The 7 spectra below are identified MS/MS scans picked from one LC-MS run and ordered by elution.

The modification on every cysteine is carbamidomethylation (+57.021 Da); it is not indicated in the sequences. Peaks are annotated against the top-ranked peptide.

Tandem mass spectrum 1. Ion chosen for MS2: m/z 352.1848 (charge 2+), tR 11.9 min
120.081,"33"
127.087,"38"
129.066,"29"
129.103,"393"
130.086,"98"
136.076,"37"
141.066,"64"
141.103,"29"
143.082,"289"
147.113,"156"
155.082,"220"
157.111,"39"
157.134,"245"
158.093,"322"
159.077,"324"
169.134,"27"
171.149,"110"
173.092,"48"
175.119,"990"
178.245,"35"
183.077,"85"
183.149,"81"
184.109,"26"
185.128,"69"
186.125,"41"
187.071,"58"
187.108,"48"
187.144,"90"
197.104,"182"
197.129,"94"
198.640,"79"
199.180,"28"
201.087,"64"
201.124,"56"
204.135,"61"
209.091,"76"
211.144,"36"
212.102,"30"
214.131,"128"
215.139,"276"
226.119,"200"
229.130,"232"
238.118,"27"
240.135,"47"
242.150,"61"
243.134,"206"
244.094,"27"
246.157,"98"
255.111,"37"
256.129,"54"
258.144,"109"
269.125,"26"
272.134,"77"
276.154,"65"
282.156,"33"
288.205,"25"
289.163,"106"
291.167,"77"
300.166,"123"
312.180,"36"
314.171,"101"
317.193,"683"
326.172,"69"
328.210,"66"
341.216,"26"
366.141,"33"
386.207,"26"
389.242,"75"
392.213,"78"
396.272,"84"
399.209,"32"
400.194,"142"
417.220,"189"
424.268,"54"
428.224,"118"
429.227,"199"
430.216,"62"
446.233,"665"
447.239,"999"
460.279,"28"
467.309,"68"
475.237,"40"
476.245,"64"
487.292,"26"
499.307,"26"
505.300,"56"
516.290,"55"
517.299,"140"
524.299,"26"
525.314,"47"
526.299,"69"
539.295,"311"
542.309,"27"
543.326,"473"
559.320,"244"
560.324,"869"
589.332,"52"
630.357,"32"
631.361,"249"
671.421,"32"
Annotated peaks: 147.113 is y1 +K | 276.154 is y2 +E | 389.242 is y3 +L | 460.279 is y4 +A | 517.299 is y5 +G | 187.071 is b2 +DA | 244.094 is b3 +G | 129.103 is y1-H2O | 130.086 is y1-NH3 | 258.144 is y2-H2O | 159.077 is a2
Best hit: DAGALEK
Match confidence: very likely, 90%
Chemical formula: C29H50N8O12
Matched intensity: 11%
Measured neutral mass: 702.355 Da

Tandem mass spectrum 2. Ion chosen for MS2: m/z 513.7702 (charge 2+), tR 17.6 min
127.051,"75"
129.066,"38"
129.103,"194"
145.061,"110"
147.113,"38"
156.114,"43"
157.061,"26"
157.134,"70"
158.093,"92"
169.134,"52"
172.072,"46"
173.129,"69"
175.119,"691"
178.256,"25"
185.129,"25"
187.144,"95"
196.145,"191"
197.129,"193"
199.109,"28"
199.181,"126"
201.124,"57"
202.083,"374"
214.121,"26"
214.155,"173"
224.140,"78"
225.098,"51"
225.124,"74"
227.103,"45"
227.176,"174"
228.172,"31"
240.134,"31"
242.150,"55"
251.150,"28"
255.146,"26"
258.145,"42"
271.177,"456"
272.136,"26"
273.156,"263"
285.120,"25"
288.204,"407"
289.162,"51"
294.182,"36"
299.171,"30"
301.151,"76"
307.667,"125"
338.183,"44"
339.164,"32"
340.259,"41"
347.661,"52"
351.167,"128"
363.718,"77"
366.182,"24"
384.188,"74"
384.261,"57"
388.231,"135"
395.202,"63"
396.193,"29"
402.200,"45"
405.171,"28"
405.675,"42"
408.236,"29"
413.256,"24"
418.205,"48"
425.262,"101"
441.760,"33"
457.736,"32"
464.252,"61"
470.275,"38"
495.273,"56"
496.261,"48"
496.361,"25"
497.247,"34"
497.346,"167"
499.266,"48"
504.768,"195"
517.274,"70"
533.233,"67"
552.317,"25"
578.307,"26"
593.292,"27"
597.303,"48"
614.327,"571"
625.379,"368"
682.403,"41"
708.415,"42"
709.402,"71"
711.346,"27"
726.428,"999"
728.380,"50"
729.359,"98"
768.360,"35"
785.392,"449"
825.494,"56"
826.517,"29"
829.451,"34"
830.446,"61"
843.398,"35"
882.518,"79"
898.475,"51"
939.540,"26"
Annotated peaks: 175.119 is y1 +R | 289.162 is y2 +N | 388.231 is y3 +V | 517.274 is y4 +E | 614.327 is y5 +P | 307.667 is y5++ | 785.392 is y7 +GN | 898.475 is y8 +L | 242.150 is b2 +QL | 299.171 is b3 +G | 158.093 is y1-NH3 | 272.136 is y2-NH3 | 499.266 is y4-H2O | 597.303 is y5-NH3 | 711.346 is y6-NH3 | 768.360 is y7-NH3 | 224.140 is b2-H2O | 225.124 is b2-NH3 | 395.202 is b4-H2O | 396.193 is b4-NH3 | 214.155 is a2 | 271.177 is a3 | 504.768 is precursor-H2O++
Best hit: QLGNPEVNR
Match confidence: near certain, 99%
Chemical formula: C42H71N15O15
Matched intensity: 35%
Measured neutral mass: 1025.526 Da
Probably co-isolated: SGGVTISHLR (2+), giving 145.061 is b2 | 202.083 is b3 | 288.204 is y2 | 301.151 is b4 | 402.200 is b5 | 425.262 is y3 | 625.379 is y5 | 726.428 is y6 | 825.494 is y7 | 882.518 is y8 | 939.540 is y9

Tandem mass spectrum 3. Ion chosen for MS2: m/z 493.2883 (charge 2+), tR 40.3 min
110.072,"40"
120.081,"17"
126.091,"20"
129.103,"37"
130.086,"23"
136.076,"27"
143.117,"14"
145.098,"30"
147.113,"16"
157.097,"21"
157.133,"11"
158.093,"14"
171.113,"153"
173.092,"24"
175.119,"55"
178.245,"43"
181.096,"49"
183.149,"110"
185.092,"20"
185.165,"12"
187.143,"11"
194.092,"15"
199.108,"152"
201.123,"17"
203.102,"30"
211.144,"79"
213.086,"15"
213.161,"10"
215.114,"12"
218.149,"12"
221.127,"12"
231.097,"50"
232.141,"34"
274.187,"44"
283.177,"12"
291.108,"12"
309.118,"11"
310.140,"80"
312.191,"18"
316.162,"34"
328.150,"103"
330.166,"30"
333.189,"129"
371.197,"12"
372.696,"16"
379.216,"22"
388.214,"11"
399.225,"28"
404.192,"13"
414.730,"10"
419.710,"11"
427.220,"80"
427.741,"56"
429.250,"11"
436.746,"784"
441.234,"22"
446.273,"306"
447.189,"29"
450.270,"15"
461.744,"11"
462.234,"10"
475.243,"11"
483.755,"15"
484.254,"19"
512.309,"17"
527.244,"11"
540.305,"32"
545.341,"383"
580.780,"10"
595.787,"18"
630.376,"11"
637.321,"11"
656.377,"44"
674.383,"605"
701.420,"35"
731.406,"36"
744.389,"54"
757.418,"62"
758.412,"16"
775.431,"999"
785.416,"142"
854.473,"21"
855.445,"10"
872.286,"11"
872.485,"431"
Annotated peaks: 175.119 is y1 +R | 232.141 is y2 +G | 333.189 is y3 +T | 446.273 is y4 +L | 545.341 is y5 +V | 674.383 is y6 +E | 775.431 is y7 +T | 872.485 is y8 +P | 436.746 is y8++ | 211.144 is b2 +IP | 312.191 is b3 +T | 441.234 is b4 +E | 540.305 is b5 +V | 158.093 is y1-NH3 | 215.114 is y2-NH3 | 316.162 is y3-NH3 | 429.250 is y4-NH3 | 656.377 is y6-H2O | 757.418 is y7-H2O | 758.412 is y7-NH3 | 379.216 is y7-H2O++ | 854.473 is y8-H2O | 427.741 is y8-H2O++ | 183.149 is a2 | 512.309 is a5 | 171.113 is int(PT-CO) | 181.096 is int(PT-H2O) | 185.165 is int(VL-CO) | 199.108 is int(PT) | 203.102 is int(TE-CO) | 213.086 is int(TE-H2O) | 213.161 is int(VL) | 231.097 is int(TE) | 310.140 is int(PTE-H2O) | 328.150 is int(PTE) | 330.166 is int(TEV) | 427.220 is int(PTEV)
Best hit: IPTEVLTGR
Match confidence: near certain, 99%
Chemical formula: C43H76N12O14
Matched intensity: 83%
Measured neutral mass: 984.562 Da

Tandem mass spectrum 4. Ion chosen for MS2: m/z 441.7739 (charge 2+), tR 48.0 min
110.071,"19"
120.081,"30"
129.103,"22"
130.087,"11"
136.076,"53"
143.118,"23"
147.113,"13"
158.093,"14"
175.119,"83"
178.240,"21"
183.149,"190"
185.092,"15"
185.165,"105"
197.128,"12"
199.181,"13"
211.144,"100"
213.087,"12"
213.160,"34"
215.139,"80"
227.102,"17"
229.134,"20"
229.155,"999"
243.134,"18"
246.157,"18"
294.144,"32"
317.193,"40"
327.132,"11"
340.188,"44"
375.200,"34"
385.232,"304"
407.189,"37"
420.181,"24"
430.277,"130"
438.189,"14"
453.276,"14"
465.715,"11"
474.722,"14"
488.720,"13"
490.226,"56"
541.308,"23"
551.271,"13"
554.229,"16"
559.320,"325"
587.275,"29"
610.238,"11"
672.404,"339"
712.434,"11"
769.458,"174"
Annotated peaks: 175.119 is y1 +R | 246.157 is y2 +A | 317.193 is y3 +A | 430.277 is y4 +L | 559.320 is y5 +E | 672.404 is y6 +L | 769.458 is y7 +P | 385.232 is y7++ | 211.144 is b2 +LP | 453.276 is b4 +LE | 158.093 is y1-NH3 | 541.308 is y5-H2O | 183.149 is a2 | 215.139 is int(LE-CO) | 243.134 is int(LE) | 340.188 is int(PLE)
Best hit: LPLELAAR
Match confidence: near certain, 99%
Chemical formula: C40H71N11O11
Matched intensity: 52%
Measured neutral mass: 881.533 Da

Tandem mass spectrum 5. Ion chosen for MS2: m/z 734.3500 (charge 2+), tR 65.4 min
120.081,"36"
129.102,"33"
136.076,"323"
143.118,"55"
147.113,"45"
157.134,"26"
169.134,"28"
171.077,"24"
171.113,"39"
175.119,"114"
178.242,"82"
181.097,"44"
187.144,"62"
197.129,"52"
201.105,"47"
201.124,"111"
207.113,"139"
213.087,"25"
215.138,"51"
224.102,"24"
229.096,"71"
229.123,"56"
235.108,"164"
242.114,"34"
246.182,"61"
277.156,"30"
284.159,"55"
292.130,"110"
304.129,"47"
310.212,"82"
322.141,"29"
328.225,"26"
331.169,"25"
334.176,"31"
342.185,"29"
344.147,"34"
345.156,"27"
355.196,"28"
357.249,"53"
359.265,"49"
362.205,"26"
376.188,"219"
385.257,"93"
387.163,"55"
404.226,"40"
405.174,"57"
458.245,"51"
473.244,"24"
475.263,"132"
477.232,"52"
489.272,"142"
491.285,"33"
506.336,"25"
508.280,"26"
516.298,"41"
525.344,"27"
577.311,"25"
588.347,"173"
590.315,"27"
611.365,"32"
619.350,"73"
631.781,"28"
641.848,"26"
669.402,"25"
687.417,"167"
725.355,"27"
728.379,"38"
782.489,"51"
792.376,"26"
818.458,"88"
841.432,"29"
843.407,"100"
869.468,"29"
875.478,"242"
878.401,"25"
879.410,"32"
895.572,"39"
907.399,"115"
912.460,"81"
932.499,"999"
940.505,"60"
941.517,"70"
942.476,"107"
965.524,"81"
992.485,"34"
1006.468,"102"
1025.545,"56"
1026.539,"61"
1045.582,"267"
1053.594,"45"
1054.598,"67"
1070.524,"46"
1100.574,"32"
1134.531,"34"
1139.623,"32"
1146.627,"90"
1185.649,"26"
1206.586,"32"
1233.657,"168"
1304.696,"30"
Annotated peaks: 175.119 is y1 +R | 385.257 is y3 +PI | 516.298 is y4 +M | 792.376 is y6 +M[Oxidation]E | 907.399 is y7 +D | 1006.468 is y8 +V | 1134.531 is y9 +Q | 171.113 is b2 +GI | 334.176 is b3 +Y | 728.379 is y6-CH4SO | 843.407 is y7-CH4SO | 942.476 is y8-CH4SO | 143.118 is a2 | 725.355 is precursor-H2O++ | 136.076 is Imm-Y
Best hit: GIYQVDM[Oxidation]EMPIR
Match confidence: very likely, 90%
Chemical formula: C63H102N16O20S2
Matched intensity: 17%
Measured neutral mass: 1466.685 Da
Probably co-isolated: DLDASDM[Oxidation]LIDGASK (2+), giving 147.113 is y1 | 344.147 is b3 | 362.205 is y4 | 477.232 is y5 | 590.315 is y6

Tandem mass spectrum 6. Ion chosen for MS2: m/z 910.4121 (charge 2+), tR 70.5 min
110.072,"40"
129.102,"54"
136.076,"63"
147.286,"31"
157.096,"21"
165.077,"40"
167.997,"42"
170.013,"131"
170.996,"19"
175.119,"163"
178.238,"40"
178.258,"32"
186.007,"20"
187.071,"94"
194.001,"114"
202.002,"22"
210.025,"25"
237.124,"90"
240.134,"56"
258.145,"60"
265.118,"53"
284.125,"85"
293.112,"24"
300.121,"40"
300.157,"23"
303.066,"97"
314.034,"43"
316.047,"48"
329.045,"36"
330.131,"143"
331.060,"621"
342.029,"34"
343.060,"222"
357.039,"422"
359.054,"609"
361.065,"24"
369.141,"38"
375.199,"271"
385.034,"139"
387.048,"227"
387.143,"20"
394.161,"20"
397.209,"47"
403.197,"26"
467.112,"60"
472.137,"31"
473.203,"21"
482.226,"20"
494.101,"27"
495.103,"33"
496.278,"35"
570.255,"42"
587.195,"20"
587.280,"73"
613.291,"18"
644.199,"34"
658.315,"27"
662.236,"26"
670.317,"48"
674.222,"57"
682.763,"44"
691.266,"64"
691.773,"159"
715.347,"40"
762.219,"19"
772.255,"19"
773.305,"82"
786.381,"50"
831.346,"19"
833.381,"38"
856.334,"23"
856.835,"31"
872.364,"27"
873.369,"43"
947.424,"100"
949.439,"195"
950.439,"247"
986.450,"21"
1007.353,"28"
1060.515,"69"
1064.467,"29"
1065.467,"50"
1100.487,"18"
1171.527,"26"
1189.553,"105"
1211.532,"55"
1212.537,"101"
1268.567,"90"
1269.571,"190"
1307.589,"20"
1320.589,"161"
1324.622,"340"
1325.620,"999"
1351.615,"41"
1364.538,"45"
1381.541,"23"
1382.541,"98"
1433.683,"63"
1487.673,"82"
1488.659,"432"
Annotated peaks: 175.119 is y1 +R | 613.291 is y5 | 670.317 is y6 +G | 833.381 is y7 +Y | 947.424 is y8 +N | 1060.515 is y9 +L | 1189.553 is y10 +E | 1320.589 is y11 +M | 1433.683 is y12 +I | 369.141 is b4-H2O | 482.226 is b5-H2O | 136.076 is Imm-Y
Best hit: EAGEIMELNYGSTYSR
Match confidence: very likely, 90%
Chemical formula: C77H118N20O29S
Matched intensity: 10%
Measured neutral mass: 1818.810 Da

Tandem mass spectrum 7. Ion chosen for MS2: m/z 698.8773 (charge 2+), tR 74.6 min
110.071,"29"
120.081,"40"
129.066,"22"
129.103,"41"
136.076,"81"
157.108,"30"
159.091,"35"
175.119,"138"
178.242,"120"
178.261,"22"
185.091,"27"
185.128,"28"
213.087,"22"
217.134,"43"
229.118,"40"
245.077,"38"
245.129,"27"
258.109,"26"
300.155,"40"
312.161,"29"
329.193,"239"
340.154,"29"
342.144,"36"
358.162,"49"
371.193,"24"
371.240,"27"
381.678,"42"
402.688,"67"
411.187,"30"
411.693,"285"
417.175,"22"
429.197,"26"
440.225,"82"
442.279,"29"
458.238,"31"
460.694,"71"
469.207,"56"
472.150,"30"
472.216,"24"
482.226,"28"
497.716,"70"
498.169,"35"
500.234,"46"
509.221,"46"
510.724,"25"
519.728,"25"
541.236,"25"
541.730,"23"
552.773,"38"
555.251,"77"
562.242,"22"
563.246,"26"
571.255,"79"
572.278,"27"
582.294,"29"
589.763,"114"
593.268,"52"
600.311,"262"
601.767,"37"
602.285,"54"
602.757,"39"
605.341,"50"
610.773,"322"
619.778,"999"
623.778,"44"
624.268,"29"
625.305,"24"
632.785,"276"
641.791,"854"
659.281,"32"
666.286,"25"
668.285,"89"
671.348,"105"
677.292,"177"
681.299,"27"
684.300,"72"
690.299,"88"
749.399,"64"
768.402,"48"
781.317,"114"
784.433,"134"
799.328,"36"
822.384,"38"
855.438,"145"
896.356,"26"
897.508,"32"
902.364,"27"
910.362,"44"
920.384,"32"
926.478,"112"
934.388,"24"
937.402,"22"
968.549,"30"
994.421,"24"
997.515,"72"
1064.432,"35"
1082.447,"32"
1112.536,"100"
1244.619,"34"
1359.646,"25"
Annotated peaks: 600.311 is y8 | 671.348 is y9 +A | 784.433 is y10 +L | 897.508 is y11 +I | 968.549 is y12 +A | 245.077 is b2 +ED | 358.162 is b3 +L | 429.197 is b4 +A | 500.234 is b5 +A | 129.103 is y1-H2O | 340.154 is b3-H2O | 411.187 is b4-H2O | 482.226 is b5-H2O
Best hit: EDLAAILAPGGGGAGK
Match confidence: very likely, 90%
Chemical formula: C60H101N17O21
Matched intensity: 11%
Measured neutral mass: 1395.740 Da

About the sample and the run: The biological source of the sample is Moorella thermoacetica ATCC 39073. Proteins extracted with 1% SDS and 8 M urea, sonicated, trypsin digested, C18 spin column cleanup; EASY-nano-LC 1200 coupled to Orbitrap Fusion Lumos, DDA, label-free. Conditions of this sample: strain: ATCC 39073. Enzyme used for proteolysis: trypsin. Acquisition: HCD on Orbitrap Fusion Lumos.